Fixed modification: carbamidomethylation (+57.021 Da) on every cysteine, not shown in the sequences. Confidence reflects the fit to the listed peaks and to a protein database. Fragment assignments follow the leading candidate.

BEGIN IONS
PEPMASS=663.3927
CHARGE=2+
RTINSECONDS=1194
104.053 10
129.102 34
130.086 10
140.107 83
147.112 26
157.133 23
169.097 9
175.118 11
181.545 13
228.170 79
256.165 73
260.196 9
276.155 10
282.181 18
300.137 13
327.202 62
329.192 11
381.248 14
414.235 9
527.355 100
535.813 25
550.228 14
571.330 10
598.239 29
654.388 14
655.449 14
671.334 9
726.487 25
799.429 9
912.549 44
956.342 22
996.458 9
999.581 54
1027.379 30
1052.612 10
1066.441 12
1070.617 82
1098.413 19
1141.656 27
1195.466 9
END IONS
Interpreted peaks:
y1 +K 147.11
y4 +PK[Propionyl]V 527.36
y5 +K 655.45
y6 +A 726.49
y8 +GE 912.55
y9 +S 999.58
y10 +A 1070.62
y10++ 535.81
y11 +A 1141.66
y11++ 571.33
b2 +K[Propionyl]A 256.17
b3 +A 327.20
b4 +S 414.24
b7 +GEA 671.33
b8 +K 799.43
y1-H2O 129.10
y1-NH3 130.09
y10-H2O 1052.61
a1 157.13
a2 228.17
p-H2O++ 654.39
internal PK[Propionyl] 282.18
internal PK[Propionyl]V 381.25
Putative IDs:
  K[Propionyl]AASGEAKPK[Propionyl]VK [good]
Elemental formula: C59H104N16O18
Precursor error: -0.5 ppm
Matched intensity: 71%
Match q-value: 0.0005
From protein: Histone H1.2 (H1-2, P16403)
Protein's organism: Homo sapiens
Order taken from the database: G5-E6, P9-V11

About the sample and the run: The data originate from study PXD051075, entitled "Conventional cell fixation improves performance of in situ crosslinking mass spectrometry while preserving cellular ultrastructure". The study covers Escherichia coli and Homo sapiens. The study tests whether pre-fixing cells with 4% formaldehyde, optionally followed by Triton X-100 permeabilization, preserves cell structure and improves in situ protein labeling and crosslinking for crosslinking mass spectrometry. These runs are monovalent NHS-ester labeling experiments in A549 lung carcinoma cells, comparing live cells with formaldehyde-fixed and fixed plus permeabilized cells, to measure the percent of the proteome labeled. Recorded for this sample: strain: A549; material: cells; treatment: 4% formaldehyde fixation; dose: 1 mM labeling reagent; time: 30 min labeling; medium: Ham's F-12K with 10% FBS. Enzymatic digestion was performed using trypsin. Fragmentation: HCD; instrument: Orbitrap Eclipse.